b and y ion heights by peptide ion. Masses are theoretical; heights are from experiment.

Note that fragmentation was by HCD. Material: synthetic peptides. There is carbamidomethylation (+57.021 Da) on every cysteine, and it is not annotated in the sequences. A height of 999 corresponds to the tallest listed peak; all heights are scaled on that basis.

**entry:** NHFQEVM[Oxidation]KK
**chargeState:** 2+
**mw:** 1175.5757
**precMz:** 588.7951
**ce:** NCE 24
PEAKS
147.113(166) "y1"; 252.109(999) "b2"; 399.178(166) "b3"
531.774(500) "y8²⁺"; 778.413(333) "y6"; 925.481(999) "y7"

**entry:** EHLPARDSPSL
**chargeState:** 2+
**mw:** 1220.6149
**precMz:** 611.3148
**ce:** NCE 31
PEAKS
110.071(20) "H immonium"; 267.109(420) "b2"; 316.187(30) "y3"
380.193(350) "b3"; 545.767(10) "b10²⁺"; 546.793(30) "y10²⁺"
745.384(30) "y7"; 842.437(999) "y8"; 906.443(20) "b8"
955.521(330) "y9"

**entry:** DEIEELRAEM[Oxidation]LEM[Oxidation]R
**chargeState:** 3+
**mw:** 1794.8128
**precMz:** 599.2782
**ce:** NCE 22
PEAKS
245.077(490) "b2"; 322.154(20) "y2"; 358.161(120) "b3"
443.219(10) "b7²⁺"; 451.197(20) "y3"; 487.203(40) "b4"
534.252(80) "y8²⁺"; 564.281(20) "y4"; 590.794(150) "y9²⁺"
616.246(20) "b5"; 616.777(10) "b10²⁺"; 655.316(310) "y10²⁺"
711.316(50) "y5"; 719.837(999) "y11²⁺"; 776.379(809) "y12²⁺"
911.396(10) "y7"

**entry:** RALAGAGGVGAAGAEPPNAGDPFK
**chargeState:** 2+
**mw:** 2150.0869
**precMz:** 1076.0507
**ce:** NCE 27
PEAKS
147.113(50) "y1"; 294.181(30) "y2"; 391.234(949) "y3"
412.267(30) "b4"; 506.261(40) "y4"; 563.282(70) "y5"
634.320(80) "y6"; 748.362(40) "y7"; 753.437(50) "b9"
794.913(40) "b19²⁺"; 845.415(40) "y8"; 881.495(50) "b11"
942.468(869) "y9"; 952.532(100) "b12"; 1002.998(30) "b23²⁺"
1071.510(40) "y10"; 1080.591(110) "b14"; 1199.569(50) "y12"
1209.633(999) "b15"; 1270.606(70) "y13"; 1306.686(40) "b16"
1517.782(50) "b18"; 1588.819(70) "b19"; 1645.840(30) "b20"
1760.867(569) "b21"

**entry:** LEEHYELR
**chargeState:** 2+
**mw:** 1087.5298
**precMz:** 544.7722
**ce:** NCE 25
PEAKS
175.119(154) "y1"; 243.134(461) "b2"; 288.203(538) "y2"
359.188(384) "y5²⁺"; 372.177(77) "b3"; 417.246(154) "y3"
423.709(999) "y6²⁺"; 488.230(538) "y7²⁺"; 509.235(230) "b4"
580.309(615) "y4"; 672.299(77) "b5"; 717.368(461) "y5"
801.341(307) "b6"; 846.410(615) "y6"; 975.453(77) "y7"

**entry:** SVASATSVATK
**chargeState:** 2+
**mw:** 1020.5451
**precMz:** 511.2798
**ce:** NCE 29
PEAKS
147.113(10) "y1"; 187.108(450) "b2"; 248.160(20) "y2"
258.145(100) "b3"; 319.198(50) "y3"; 345.177(20) "b4"
418.266(10) "y4"; 505.298(50) "y5"; 517.262(20) "b6"
606.346(150) "y6"; 677.383(180) "y7"; 764.415(350) "y8"
835.452(999) "y9"

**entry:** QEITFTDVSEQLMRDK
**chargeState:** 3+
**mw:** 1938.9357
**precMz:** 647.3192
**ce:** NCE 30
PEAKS
147.113(180) "y1"; 258.108(180) "b2"; 262.140(20) "y2"
371.193(30) "b3"; 395.716(20) "y6²⁺"; 418.241(40) "y3"
503.753(120) "y8²⁺"; 549.281(130) "y4"; 553.287(190) "y9²⁺"
610.801(150) "y10²⁺"; 661.324(669) "y11²⁺"; 662.365(140) "y5"
734.859(689) "y12²⁺"; 785.383(999) "y13²⁺"; 790.424(160) "y6"
841.925(450) "y14²⁺"; 919.467(130) "y7"; 1006.499(260) "y8"
1105.567(40) "y9"; 1220.594(40) "y10"; 1321.642(30) "y11"

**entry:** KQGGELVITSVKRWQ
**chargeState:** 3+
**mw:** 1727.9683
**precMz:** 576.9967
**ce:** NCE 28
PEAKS
147.076(333) "y1"; 402.230(83) "y6²⁺"; 452.754(250) "y7²⁺"
489.257(166) "y3"; 509.296(250) "y8²⁺"; 613.330(250) "b6"
617.352(250) "y4"; 712.399(416) "b7"; 716.420(83) "y5"
736.915(916) "y13²⁺"; 791.957(166) "b14²⁺"; 800.944(999) "y14²⁺"
803.452(250) "y6"; 825.483(166) "b8"; 904.500(416) "y7"
1017.584(250) "y8"

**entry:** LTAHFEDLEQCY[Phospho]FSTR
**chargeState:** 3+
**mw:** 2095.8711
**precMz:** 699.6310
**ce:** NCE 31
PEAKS
175.119(110) "y1"; 215.139(30) "b2"; 276.167(30) "y2"
363.199(200) "y3"; 423.235(40) "b4"; 457.167(120) "y6²⁺"
464.232(20) "b8²⁺"; 510.267(250) "y4"; 521.197(30) "y7²⁺"
570.303(70) "b5"; 699.346(999) "b6"; 753.297(320) "y5"
814.373(360) "b7"; 913.327(380) "y6"; 927.457(260) "b8"
1056.500(180) "b9"; 1184.558(70) "b10"

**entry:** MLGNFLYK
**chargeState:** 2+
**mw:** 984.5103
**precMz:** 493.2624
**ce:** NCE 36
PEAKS
147.113(390) "y1"; 245.132(190) "b2"; 302.153(50) "b3"
310.176(999) "y2"; 416.196(30) "b4"; 423.260(360) "y3"
563.265(20) "b5"; 570.329(180) "y4"; 684.372(80) "y5"
741.393(989) "y6"; 854.477(400) "y7"

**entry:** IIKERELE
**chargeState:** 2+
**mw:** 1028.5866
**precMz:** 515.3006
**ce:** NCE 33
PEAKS
148.060(30) "y1"; 227.175(70) "b2"; 385.232(30) "b6²⁺"
402.217(250) "y6²⁺"; 458.759(170) "y7²⁺"; 546.288(60) "y4"
675.331(250) "y5"; 769.457(30) "b6"; 803.426(999) "y6"
882.541(10) "b7"; 916.510(220) "y7"